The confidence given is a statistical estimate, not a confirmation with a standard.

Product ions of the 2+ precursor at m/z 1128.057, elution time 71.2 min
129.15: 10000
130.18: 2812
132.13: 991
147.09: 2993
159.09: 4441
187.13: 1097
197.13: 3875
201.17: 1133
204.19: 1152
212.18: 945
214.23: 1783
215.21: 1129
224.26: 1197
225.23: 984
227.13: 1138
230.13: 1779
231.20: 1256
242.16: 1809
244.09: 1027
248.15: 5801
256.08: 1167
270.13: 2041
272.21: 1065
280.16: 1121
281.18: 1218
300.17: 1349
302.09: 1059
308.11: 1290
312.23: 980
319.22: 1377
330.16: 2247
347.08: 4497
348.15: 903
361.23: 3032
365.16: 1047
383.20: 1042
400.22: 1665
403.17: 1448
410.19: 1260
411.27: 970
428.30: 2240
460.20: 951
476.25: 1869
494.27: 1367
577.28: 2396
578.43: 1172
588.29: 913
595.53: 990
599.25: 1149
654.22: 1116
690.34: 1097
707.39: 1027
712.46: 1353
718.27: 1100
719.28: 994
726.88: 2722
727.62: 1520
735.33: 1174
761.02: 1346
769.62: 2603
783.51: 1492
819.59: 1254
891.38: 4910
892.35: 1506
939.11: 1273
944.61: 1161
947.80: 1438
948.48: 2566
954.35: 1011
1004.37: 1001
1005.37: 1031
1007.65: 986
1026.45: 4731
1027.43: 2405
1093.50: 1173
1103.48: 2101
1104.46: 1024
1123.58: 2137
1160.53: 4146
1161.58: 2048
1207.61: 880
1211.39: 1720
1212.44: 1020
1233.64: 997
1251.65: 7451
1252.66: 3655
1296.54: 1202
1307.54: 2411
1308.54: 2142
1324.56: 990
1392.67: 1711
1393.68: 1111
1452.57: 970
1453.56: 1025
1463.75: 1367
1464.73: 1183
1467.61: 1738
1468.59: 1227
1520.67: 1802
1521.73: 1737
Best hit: unknown
Precursor neutral mass: 2254.099 Da

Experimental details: The sample under study is from Homo sapiens. Cells lysed in T-PER with sonication, FASP trypsin digestion, high-pH reversed-phase tip fractionation into six fractions; nanoLC C18 80-min gradient on Orbitrap Fusion Lumos, DDA with HCD and ion-trap MS2. Conditions of this sample: run type: fraction series; strain: HCCLM3; material: cultured cells; health: hepatocellular carcinoma; medium: DMEM with 10% fetal bovine serum; extract: whole-cell lysate tryptic peptides, high-pH reversed-phase fractionated; fraction: 1. Peptides were produced with trypsin as the protease. These are HCD spectra. Fragment tolerance: 0.5 m/z.